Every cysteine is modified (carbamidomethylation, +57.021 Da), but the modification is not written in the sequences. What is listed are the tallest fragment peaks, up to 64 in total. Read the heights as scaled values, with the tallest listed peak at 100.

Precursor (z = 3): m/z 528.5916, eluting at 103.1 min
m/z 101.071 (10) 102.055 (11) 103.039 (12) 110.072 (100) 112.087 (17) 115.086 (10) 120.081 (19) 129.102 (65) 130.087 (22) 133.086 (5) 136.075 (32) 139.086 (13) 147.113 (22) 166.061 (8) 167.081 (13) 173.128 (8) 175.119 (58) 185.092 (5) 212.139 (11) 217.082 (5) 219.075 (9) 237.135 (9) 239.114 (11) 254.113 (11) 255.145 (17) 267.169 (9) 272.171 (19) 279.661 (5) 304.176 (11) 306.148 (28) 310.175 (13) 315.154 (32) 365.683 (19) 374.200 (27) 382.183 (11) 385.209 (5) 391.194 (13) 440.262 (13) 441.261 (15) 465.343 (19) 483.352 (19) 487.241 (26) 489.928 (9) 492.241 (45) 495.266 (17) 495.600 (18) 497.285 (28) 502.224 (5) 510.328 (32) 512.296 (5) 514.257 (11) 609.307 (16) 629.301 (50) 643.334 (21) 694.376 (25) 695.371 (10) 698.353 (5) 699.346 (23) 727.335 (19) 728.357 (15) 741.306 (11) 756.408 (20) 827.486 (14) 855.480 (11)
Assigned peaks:
* 147.113 = y(1)
* 310.175 = y(2)
* 694.376 = y(6)
* 728.357 = y(12) 2+
* 512.296 = b(4)
* 129.102 = y(1)-H2O
* 130.087 = y(1)-NH3
* 382.183 = b(3)-NH3
* 495.266 = b(4)-NH3
* 609.307 = b(5)-NH3
* 101.071 = a(1)
* 112.087 = R-NH3 immonium
* 136.075 = Y immonium
Top candidate: QNRLNS[Phospho]PPSSIYK
Confidence: 0.99
Theoretical neutral mass: 1582.7505 Da; Bond coverage: 5 of 12; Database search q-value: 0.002; Protein: Fibronectin type III domain-containing protein 3B (FNDC3B, Q53EP0); Location: 203-215; Protein's organism: Homo sapiens; Measured neutral mass: 1582.753 Da; Order not shown by the fragments: N2-L4, N5-P7, P8-I11

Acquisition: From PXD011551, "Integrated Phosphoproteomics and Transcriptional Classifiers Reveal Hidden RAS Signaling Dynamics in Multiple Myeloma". The sample was prepared from Homo sapiens. Protein cleavage by trypsin. Fragmentation by HCD; spectra measured on Q Exactive Plus.